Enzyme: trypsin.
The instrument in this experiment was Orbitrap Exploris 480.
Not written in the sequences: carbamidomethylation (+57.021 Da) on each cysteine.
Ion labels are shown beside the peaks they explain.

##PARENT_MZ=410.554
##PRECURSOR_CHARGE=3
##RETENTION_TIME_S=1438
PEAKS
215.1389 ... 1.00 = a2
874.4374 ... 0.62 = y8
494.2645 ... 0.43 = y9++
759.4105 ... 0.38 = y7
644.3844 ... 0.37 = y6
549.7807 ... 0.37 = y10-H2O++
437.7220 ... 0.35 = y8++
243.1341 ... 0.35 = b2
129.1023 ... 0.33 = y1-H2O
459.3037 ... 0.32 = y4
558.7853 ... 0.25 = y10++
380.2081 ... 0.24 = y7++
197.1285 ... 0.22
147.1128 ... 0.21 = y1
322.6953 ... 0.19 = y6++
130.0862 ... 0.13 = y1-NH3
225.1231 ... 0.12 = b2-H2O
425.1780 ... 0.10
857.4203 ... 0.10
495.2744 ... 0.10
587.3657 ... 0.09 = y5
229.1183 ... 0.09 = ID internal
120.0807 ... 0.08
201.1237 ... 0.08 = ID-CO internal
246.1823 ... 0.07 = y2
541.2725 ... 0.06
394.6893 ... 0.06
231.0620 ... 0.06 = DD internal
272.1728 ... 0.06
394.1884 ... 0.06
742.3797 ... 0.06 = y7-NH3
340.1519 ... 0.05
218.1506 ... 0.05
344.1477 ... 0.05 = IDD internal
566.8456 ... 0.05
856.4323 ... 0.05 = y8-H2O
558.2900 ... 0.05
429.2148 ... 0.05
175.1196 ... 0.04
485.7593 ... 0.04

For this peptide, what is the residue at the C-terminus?
Lysine, written K.

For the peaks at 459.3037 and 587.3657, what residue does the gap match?
The residue matching the gap of 128.0620 is glutamine (Q), residue mass 128.0586.

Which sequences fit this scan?
  IEIDDGQGRVK	0.99

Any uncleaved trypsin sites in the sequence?
Cleavage did not occur after R9; the total is 1.

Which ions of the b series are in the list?
b2.

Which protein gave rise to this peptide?
C3/C5 convertase (LOC127363596, A0A8C4EH92), residues 543 to 553.